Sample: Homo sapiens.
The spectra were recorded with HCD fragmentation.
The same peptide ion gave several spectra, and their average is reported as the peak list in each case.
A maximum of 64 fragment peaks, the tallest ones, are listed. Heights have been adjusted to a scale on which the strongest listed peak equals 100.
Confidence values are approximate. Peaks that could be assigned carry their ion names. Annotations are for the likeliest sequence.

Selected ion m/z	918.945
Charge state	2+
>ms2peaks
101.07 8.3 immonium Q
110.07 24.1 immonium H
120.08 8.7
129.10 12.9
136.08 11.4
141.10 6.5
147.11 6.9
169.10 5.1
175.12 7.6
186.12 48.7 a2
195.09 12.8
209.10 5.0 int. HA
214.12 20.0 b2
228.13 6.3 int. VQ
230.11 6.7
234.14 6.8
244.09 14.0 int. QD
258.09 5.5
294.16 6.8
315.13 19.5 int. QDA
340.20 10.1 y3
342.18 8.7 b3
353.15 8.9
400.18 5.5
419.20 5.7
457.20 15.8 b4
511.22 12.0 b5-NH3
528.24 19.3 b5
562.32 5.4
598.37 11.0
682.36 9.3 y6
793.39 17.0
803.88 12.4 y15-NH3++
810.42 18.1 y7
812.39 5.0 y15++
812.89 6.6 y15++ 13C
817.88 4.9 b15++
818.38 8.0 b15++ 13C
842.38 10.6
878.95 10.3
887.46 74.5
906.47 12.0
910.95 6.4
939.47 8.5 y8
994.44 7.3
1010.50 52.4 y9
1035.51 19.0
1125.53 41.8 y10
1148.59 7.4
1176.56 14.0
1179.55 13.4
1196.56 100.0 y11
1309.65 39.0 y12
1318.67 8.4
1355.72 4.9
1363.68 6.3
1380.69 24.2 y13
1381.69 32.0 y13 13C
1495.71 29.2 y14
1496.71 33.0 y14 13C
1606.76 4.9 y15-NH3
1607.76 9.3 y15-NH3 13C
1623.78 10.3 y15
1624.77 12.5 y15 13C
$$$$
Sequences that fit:
  NVQDAIADAEQRGEHAL [99%]
Modifications: none; Calculated monoisotopic mass: 1835.8762 Da; Explained intensity: 66%; Protein match: Keratin, type II cytoskeletal 2 epidermal (KRT2, P35908); Organism: Homo sapiens; Order taken from the database: N1-V2, R12-E14, A16-L17